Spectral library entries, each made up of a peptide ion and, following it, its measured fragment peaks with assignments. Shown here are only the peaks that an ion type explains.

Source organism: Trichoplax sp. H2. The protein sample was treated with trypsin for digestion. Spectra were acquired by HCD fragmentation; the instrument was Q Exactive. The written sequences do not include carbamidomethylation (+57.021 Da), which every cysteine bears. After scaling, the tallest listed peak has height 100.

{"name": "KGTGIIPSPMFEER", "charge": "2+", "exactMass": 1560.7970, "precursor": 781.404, "mz_array": [120.080, 169.097, 175.119, 186.123, 241.082, 259.092, 287.169, 304.160, 326.176, 329.181, 429.281, 440.253, 457.277, 542.366, 552.352, 570.358, 772.392, 992.449, 1105.527, 1275.629, 1433.705], "intensity_array": [12, 7, 23, 7, 5, 16, 3, 18, 3, 12, 18, 3, 31, 31, 12, 49, 6, 100, 32, 5, 7], "assignment": ["Imm-F", "b2-17", "y1", "b2", "internal EE-18", "internal EE", "b3", "y2", "b4-18", "internal GTGI", "a5", "b5-17", "b5", "a6", "b6-18", "b6", "parent-18^2", "y8", "y9", "y11", "y13"]}
Assignment confidence: confident, 99%

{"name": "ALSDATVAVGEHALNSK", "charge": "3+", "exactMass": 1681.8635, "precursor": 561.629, "mz_array": [129.102, 130.086, 147.113, 157.133, 185.128, 234.144, 254.150, 258.144, 440.214, 513.271, 532.308, 613.327, 648.849, 855.430, 954.494, 1025.537], "intensity_array": [55, 21, 34, 100, 31, 13, 15, 8, 4, 9, 9, 10, 9, 33, 17, 26], "assignment": ["y1-18", "y1-17", "y1", "a2", "b2", "y2", "b3-18", "y5-17^2", "b5-18", "y10^2", "y5", "y12^2", "y13^2", "y8", "y9", "y10"]}
Assignment confidence: confident, 99%

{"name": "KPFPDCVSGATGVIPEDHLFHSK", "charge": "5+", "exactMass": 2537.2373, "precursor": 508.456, "mz_array": [209.128, 216.097, 226.154, 234.144, 258.143, 342.127, 355.210, 370.515, 371.202, 373.118, 373.221, 414.191, 518.269, 546.268, 555.269, 585.299, 592.272, 600.276, 611.810, 674.322, 689.861, 739.341, 745.331, 768.413, 844.402, 988.456, 1109.531, 1217.553], "intensity_array": [4, 4, 14, 17, 10, 10, 9, 12, 16, 7, 12, 4, 11, 20, 100, 13, 4, 8, 14, 28, 5, 14, 24, 4, 4, 8, 16, 12], "assignment": ["b2-17", "internal SGA", "b2", "y2", "internal TGV", "internal PED", "b3-18", "y9^3", "y3", "internal PDC", "b3", "b7-17^2", "y4", "y9-18^2", "y9^2", "b5", "internal PEDHL", "b12-18^2", "y10^2", "b19^3", "y12^2", "internal PEDHLF", "b6", "y6", "b7", "b9", "y9", "b12"]}
Assignment confidence: confident, 99%